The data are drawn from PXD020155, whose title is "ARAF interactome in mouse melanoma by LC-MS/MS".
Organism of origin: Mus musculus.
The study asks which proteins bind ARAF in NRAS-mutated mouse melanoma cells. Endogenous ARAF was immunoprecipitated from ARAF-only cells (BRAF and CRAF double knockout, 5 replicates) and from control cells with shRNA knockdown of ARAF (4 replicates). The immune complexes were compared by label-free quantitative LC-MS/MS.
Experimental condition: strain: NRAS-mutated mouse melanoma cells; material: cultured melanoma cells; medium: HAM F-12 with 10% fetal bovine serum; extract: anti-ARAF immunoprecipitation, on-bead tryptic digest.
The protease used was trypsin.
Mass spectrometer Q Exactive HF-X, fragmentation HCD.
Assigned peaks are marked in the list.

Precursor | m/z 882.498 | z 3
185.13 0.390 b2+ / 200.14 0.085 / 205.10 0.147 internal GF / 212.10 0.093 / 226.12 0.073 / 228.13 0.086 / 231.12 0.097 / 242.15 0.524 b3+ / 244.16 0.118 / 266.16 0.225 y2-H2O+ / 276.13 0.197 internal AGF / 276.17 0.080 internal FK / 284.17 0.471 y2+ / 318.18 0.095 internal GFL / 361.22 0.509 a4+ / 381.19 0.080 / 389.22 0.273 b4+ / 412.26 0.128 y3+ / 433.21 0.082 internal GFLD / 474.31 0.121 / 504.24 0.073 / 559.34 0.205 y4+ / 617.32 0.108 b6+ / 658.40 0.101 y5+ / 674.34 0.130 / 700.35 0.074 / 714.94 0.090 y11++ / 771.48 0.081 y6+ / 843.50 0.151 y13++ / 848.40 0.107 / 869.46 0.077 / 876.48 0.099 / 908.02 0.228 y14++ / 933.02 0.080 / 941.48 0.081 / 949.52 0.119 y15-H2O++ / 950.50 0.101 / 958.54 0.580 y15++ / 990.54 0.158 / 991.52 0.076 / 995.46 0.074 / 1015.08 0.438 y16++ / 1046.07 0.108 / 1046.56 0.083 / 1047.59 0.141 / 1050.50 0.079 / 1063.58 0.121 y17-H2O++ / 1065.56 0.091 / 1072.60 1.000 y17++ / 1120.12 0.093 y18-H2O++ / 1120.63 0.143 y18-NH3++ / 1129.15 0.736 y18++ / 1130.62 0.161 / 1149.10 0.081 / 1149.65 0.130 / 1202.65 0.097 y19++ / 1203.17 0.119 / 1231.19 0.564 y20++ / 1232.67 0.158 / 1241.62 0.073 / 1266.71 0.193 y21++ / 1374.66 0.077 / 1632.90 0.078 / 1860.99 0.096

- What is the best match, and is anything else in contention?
  LAGFLDLTEQEFRIQLLVFKHK (almost certain, 99%)

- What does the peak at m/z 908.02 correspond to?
  That's y14++ at m/z 908.02, in other words the last 14 residues (EQEFRIQLLVFKHK), charge 2+.

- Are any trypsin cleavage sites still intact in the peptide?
  2 missed: after R13 and K20.